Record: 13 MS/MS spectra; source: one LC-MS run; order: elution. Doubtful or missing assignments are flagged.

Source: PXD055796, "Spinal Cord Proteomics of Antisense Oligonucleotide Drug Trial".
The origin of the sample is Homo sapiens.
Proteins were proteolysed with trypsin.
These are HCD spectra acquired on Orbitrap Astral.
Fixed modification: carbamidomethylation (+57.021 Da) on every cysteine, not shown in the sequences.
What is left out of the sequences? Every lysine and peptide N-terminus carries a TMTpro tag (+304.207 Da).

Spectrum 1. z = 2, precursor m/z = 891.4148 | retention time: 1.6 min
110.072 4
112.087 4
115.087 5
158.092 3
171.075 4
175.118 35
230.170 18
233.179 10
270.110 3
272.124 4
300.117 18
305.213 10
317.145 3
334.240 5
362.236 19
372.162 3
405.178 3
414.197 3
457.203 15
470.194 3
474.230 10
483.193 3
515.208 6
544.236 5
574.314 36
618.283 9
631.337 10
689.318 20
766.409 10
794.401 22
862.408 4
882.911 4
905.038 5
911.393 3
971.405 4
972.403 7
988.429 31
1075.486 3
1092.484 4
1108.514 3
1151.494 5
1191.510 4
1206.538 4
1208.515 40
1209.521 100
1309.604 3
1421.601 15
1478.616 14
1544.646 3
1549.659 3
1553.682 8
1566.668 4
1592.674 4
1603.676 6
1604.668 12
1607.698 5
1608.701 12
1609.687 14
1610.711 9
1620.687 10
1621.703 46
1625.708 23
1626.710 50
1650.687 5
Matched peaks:
* 1208.515 = y12
* 574.314 = b3
* 175.118 = y1
* 988.429 = y10
* 794.401 = b5
* 689.318 = y7
* 362.236 = b1
* 300.117 = internal P(ox)GE
* 457.203 = y4-17
* 631.337 = b4
* 305.213 = tag ion
* 474.230 = y4
* 766.409 = a5
* 618.283 = y6
* 515.208 = internal P(ox)GEAGS
* 1607.698 = b14
* 544.236 = y5-17
* 334.240 = a1
* 1151.494 = y11
* 112.087 = immonium R-17
* 971.405 = y10-17
* 270.110 = internal PDG
* 158.092 = y1-17
Proposed peptide: GPDGYP(ox)GEAGSP(ox)GER, moderate

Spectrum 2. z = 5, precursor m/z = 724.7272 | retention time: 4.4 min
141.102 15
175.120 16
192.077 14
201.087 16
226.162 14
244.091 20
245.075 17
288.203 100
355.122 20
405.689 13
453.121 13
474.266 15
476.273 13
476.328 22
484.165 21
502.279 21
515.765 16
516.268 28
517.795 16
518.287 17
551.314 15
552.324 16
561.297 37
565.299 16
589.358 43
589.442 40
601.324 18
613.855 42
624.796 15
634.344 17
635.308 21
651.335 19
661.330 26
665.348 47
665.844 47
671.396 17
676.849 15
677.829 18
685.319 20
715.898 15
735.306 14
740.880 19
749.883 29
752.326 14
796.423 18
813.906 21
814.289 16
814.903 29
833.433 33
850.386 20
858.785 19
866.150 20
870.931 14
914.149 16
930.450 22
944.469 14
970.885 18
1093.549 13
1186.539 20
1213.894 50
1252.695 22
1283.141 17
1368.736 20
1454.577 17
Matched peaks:
* 288.203 = y2
* 665.348 = b10^2+
* 665.844 = b10^2+ iso1
* 561.297 = y5
* 516.268 = b7^2+ iso1
* 813.906 = b13^2+
* 244.091 = internal N(deam)GA
* 796.423 = b5
* 565.299 = b8^2+
* 515.765 = b7^2+
* 175.120 = y1
* 474.266 = y4
* 870.931 = b14^2+
Proposed peptide: TAMSTPHVAEPAENEQDEQDEN(deam)GAEASADLR isolated at M+2, weak; TAMSTPHVAEPAENEQDEQ(deam)DENGAEASADLR isolated at M+2, very weak; TAMSTPHVAEPAENEQ(deam)DEQDENGAEASADLR isolated at M+2, very weak

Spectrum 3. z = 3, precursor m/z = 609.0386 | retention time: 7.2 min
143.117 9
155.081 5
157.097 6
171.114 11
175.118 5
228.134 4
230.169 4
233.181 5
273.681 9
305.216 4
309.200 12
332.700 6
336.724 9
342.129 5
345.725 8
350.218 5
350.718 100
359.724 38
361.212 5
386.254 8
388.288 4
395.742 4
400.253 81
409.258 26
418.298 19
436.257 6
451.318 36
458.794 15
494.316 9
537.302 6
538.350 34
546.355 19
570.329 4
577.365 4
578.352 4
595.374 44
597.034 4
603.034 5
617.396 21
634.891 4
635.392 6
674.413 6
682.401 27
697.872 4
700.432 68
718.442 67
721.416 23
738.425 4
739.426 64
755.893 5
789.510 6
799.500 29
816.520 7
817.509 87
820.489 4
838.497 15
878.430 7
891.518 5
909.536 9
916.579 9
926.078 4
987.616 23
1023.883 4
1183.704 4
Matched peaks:
* 817.509 = b5
* 700.432 = b4-18
* 718.442 = b4
* 739.426 = y5
* 595.374 = y3
* 451.318 = y1
* 538.350 = y2
* 799.500 = b5-18
* 682.401 = y4
* 987.616 = b7
* 721.416 = y5-18
* 617.396 = b3
* 546.355 = b2
* 418.298 = b1
* 838.497 = y6
* 171.114 = internal VA
* 143.117 = internal VA-28
* 909.536 = y7
* 916.579 = b6
* 332.700 = y4-18^2+
* 789.510 = a5
* 157.097 = internal VG
* 891.518 = y7-18
* 603.034 = precursor-18^3+
* 361.212 = y5-18^2+
* 577.365 = y3-18
* 305.216 = tag ion
* 820.489 = y6-18
* 578.352 = y3-17
* 228.134 = internal AVG
Proposed peptide: LQATVVAVGSGSK, very strong
Calculated monoisotopic mass: 1824.0966 Da
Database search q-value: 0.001
Peptide ends: one end was not made by the enzyme

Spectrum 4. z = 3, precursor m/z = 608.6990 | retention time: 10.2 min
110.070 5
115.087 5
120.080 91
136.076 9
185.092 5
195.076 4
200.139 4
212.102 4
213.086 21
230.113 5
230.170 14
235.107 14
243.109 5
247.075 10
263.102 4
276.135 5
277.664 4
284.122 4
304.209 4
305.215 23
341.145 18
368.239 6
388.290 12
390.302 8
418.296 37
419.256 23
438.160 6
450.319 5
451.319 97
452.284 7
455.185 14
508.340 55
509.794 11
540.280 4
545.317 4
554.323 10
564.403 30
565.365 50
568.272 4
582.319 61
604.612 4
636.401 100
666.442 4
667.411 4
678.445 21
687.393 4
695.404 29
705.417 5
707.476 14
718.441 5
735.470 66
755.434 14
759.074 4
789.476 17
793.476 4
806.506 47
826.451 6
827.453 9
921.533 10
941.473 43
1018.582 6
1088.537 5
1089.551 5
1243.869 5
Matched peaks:
* 636.401 = b3
* 451.319 = y1
* 120.080 = immonium F
* 735.470 = b4
* 565.365 = b2
* 806.506 = b5
* 418.296 = b1
* 564.403 = y2
* 305.215 = tag ion
* 678.445 = y3
* 341.145 = internal PNQ(deam)
* 789.476 = y4-18
* 455.185 = internal PNQ(deam)N
* 707.476 = a4
* 509.794 = y6^2+
* 921.533 = y5
* 390.302 = a1
* 1018.582 = y6
* 212.102 = internal PN
* 545.317 = y7^2+
* 568.272 = internal PNQ(deam)NL
Proposed peptide: LFAVAPNQ(deam)NLK, moderate; LFAVAPN(deam)QNLK, very weak
The site of the modification is ambiguous.

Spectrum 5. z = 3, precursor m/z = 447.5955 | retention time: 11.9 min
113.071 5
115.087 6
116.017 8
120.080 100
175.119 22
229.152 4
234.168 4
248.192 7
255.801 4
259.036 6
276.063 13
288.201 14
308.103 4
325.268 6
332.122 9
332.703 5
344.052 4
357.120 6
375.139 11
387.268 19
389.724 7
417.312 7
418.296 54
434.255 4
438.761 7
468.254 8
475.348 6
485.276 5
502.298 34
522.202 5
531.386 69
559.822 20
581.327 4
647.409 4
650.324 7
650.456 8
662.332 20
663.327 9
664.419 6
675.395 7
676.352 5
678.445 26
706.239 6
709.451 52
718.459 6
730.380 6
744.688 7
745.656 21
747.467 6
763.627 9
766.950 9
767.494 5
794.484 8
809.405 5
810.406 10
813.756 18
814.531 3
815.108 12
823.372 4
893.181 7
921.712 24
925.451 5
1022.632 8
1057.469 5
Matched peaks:
* 120.080 = immonium F
* 531.386 = b2
* 418.296 = b1
* 502.298 = y4
* 678.445 = b3
* 175.119 = y1
* 662.332 = y5
* 387.268 = y3
* 288.201 = y2
* 276.063 = internal CD
* 810.406 = y6 iso1
* 650.456 = a3
* 809.405 = y6
* 522.202 = internal FCDV
* 485.276 = y4-17
Proposed peptide: ILFCDVLR isolated at M+1, very strong
Calculated monoisotopic mass: 1338.7654 Da
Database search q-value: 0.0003

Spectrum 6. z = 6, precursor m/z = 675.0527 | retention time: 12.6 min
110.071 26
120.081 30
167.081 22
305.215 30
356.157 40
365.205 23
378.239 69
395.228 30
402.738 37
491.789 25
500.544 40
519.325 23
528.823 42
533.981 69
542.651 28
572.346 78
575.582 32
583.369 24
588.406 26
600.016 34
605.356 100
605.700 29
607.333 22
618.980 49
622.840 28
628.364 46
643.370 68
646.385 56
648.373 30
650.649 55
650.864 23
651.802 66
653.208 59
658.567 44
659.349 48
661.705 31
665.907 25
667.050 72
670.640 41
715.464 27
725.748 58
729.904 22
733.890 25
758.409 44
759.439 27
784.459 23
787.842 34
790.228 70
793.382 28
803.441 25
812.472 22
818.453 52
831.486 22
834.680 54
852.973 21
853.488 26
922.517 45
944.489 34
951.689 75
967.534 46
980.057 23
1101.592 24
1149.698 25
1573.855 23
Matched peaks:
* 605.356 = b11^3+
* 572.346 = b10^3+
* 667.050 = b13^3+
* 378.239 = b4^2+
* 643.370 = b12^3+
* 659.349 = y7
* 758.409 = y8
* 944.489 = y10
* 305.215 = tag ion
* 110.071 = immonium H
Proposed peptide: VHLTPEEKTAVNALWGKVNVDAVGGEALGR isolated at M+2, weak

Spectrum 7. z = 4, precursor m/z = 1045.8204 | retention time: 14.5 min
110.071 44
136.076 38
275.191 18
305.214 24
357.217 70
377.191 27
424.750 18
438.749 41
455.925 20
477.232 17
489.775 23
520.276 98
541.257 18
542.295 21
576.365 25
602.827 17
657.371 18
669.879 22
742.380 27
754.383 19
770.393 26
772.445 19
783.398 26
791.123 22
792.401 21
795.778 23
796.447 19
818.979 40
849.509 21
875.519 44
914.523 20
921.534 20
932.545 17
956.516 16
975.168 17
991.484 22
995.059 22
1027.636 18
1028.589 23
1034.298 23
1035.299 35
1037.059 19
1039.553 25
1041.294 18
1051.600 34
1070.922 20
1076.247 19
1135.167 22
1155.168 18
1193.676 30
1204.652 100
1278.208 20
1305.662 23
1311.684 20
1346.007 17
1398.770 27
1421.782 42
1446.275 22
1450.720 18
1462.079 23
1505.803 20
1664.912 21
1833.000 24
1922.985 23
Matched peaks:
* 1204.652 = y10
* 520.276 = b6^2+
* 357.217 = b4^2+
* 875.519 = y12^2+
* 110.071 = immonium H
* 438.749 = b5^2+
* 818.979 = y11^2+
* 136.076 = immonium Y
* 783.398 = b11-18^2+
* 576.365 = b3
* 1039.553 = b6
* 305.214 = tag ion
* 792.401 = b11^2+
* 1505.803 = y23-17^2+
* 602.827 = y10^2+
Proposed peptide: IASHYYITNDTVQTYNQLLKPTLSEIELFR isolated at M+1, strong
Calculated monoisotopic mass: 4178.2549 Da
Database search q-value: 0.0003

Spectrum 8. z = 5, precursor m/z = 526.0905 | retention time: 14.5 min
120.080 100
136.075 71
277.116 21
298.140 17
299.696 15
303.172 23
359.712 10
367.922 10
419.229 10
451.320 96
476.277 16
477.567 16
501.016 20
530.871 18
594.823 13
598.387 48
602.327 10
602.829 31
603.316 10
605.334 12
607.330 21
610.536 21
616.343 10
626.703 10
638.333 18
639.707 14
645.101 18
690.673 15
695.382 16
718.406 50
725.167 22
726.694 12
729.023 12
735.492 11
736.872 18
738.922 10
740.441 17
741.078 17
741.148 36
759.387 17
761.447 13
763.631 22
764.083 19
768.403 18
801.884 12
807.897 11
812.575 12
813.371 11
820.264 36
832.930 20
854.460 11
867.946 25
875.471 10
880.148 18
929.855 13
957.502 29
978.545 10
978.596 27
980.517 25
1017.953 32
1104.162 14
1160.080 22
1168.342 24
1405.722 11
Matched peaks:
* 120.080 = immonium F
* 451.320 = y1
* 136.075 = immonium Y
* 718.406 = b3
* 598.387 = y2
* 602.829 = b7^2+
* 303.172 = b2^2+
* 832.930 = b11^2+
* 638.333 = b8^2+
* 768.403 = b10^2+
* 298.140 = internal PEA
* 299.696 = y2^2+
* 761.447 = y3
* 605.334 = b2
* 359.712 = b3^2+
* 978.545 = b5
Proposed peptide: YHLPYPEAIFEISYFK isolated at M+1, very strong
Calculated monoisotopic mass: 2624.4176 Da
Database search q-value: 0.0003

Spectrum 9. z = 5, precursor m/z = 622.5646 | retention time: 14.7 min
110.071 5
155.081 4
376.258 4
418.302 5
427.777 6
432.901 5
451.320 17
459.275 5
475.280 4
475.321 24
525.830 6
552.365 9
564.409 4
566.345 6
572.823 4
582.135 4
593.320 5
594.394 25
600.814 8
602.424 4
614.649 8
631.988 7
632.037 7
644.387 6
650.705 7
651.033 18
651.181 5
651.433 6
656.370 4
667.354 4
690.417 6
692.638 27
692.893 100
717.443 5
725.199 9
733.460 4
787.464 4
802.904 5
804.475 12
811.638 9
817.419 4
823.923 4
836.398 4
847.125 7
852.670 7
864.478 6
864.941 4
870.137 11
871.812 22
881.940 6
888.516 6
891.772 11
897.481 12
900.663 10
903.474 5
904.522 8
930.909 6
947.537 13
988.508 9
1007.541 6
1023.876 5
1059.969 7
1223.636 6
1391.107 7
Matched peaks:
* 651.033 = y15^3+ iso1
* 451.320 = y1
* 804.475 = b5
* 552.365 = y2
* 650.705 = y15^3+
* 690.417 = y9^2+
* 651.433 = y3
* 110.071 = immonium H
* 459.275 = y5^2+
* 717.443 = b4
* 602.424 = b3
* 376.258 = b1
Proposed peptide: ALLDSLQLGPDSLTVHLIHEVTK isolated at M+1, strong
Calculated monoisotopic mass: 3106.7887 Da
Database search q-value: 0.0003

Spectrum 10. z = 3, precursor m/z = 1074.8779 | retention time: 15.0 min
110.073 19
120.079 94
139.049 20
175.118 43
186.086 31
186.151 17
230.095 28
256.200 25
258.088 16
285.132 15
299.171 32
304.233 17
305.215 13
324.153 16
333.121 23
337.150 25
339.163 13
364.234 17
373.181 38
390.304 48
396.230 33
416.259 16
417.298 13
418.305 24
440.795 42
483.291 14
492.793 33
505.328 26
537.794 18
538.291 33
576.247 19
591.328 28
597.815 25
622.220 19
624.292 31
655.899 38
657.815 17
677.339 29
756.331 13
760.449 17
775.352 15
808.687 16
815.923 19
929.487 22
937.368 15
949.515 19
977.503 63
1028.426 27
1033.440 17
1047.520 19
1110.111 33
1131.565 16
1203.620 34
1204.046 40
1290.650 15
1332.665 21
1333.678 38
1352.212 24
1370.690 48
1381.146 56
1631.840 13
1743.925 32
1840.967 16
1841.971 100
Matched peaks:
* 1841.971 = y15 iso1
* 120.079 = immonium F
* 977.503 = b7
* 390.304 = a1
* 175.118 = y1
* 1333.678 = y10 iso1
* 1203.620 = y9
* 538.291 = y8^2+ iso1
* 299.171 = internal LNA
* 1743.925 = y14
* 1332.665 = y10
* 815.923 = y13^2+
* 110.073 = immonium H
* 537.794 = y8^2+
* 760.449 = b5
* 1840.967 = y15
* 416.259 = y3
* 305.215 = tag ion
Proposed peptide: LPGTSGCFPCPLNALEEHNFLFQLR isolated at M+1, strong
Calculated monoisotopic mass: 3220.6123 Da
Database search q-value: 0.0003

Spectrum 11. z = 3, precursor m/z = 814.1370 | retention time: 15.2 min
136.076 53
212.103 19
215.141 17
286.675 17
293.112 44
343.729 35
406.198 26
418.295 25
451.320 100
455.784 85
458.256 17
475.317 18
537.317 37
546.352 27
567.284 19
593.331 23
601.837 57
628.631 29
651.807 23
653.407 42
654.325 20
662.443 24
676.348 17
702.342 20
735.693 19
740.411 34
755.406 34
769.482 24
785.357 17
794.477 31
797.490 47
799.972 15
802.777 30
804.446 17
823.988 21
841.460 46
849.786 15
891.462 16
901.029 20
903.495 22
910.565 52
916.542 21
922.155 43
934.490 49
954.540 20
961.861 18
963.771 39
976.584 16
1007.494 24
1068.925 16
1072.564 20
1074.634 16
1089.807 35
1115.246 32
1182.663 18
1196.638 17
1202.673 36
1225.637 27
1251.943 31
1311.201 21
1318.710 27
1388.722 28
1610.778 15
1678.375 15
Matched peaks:
* 451.320 = y1
* 136.076 = immonium Y
* 910.565 = b6
* 797.490 = b5
* 841.460 = y5
* 1202.673 = b8
* 740.411 = y4
* 406.198 = internal IYE
* 418.295 = b1
* 954.540 = y6
* 475.317 = b2
Proposed peptide: LGPPQIYELVALTSSDK isolated at M+1, very strong
Calculated monoisotopic mass: 2438.3918 Da
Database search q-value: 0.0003

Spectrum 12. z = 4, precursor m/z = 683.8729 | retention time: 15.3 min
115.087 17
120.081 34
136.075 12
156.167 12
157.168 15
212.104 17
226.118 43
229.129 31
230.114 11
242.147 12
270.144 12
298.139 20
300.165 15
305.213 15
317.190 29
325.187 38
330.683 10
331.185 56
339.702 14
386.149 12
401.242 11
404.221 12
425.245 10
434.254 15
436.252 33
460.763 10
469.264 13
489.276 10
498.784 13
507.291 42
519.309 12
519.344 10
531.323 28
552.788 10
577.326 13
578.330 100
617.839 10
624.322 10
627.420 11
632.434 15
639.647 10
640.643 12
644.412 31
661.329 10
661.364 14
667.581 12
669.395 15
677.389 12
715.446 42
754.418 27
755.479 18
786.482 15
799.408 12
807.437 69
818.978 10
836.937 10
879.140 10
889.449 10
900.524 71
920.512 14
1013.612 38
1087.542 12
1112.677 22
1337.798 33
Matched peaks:
* 578.330 = b3
* 900.524 = y9
* 807.437 = b5
* 226.118 = internal PQ
* 715.446 = y7
* 507.291 = b2
* 325.187 = internal PQV
* 1013.612 = y10
* 436.252 = b1
* 1337.798 = y13
* 644.412 = y6
* 229.129 = y2-17
* 317.190 = y3
* 531.323 = y5
* 1112.677 = y11
* 212.104 = internal TQ-18
* 300.165 = y3-17
* 305.213 = tag ion
* 669.395 = y13^2+
* 786.482 = y8
* 920.512 = b6
* 661.364 = b4-18
* 386.149 = internal CPQ
* 242.147 = internal QI
* 230.114 = internal TQ
* 489.276 = b2-18
Proposed peptide: MAATQIDSLCPQVINAALTLAAR, very strong
Calculated monoisotopic mass: 2731.4685 Da
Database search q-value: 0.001

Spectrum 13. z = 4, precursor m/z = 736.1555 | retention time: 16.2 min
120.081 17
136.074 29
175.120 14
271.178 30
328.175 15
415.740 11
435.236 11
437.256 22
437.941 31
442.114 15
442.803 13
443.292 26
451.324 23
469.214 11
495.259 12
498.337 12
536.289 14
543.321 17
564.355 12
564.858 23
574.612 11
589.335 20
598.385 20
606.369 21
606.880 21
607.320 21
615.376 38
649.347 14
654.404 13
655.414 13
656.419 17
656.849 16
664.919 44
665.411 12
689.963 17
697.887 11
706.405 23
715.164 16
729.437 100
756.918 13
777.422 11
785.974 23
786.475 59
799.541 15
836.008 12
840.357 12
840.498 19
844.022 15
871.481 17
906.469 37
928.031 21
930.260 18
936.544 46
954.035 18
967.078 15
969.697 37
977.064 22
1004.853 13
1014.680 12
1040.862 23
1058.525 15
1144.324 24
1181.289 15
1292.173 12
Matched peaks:
* 729.437 = b7^2+
* 786.475 = b8^2+ iso1
* 936.544 = b11^2+
* 664.919 = b6^2+
* 615.376 = b5^2+
* 906.469 = y8-64
* 271.178 = y2-17
* 136.074 = immonium Y
* 564.858 = b4^2+
* 785.974 = b8^2+
* 977.064 = b12-18^2+
* 606.369 = b5-18^2+
* 928.031 = b11-17^2+
* 607.320 = y5
* 120.081 = immonium F
* 175.120 = y1
* 536.289 = y4
* 442.803 = b2^2+
* 435.236 = y3
* 777.422 = y7-64
Proposed peptide: FKPFTVEIVDSVEAYATM(ox)LR isolated at M+1, very strong
Calculated monoisotopic mass: 2939.5964 Da
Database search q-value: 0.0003